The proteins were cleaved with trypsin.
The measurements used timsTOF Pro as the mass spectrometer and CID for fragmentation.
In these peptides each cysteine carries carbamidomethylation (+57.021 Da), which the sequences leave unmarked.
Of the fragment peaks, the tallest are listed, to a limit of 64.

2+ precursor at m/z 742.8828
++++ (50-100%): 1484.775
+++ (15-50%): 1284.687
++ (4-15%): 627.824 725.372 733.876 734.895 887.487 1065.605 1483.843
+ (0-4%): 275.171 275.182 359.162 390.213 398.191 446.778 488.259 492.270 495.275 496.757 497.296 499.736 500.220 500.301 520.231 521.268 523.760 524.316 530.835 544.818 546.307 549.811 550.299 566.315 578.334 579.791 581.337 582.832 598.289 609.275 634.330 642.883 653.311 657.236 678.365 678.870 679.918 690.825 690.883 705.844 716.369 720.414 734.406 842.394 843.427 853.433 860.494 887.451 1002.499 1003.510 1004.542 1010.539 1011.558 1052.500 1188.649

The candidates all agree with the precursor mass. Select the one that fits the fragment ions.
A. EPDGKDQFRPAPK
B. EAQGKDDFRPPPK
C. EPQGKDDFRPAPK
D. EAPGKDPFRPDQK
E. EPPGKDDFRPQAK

The peptide is EAPGKDPFRPDQK (D). Ion types: b and y; matched: 1 for A, 3 for B, 1 for C, 7 for D and 1 for E.

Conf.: high, 95%
Peak assignments: {"275.171": "y2", "598.289": "b6", "634.330": "y11-NH3²⁺", "678.365": "y12²⁺", "678.870": "y12²⁺ 13C", "733.876": "precursor-H2O²⁺", "842.394": "b8", "887.487": "y7", "1002.499": "y8", "1003.510": "y8 13C", "1284.687": "y11"}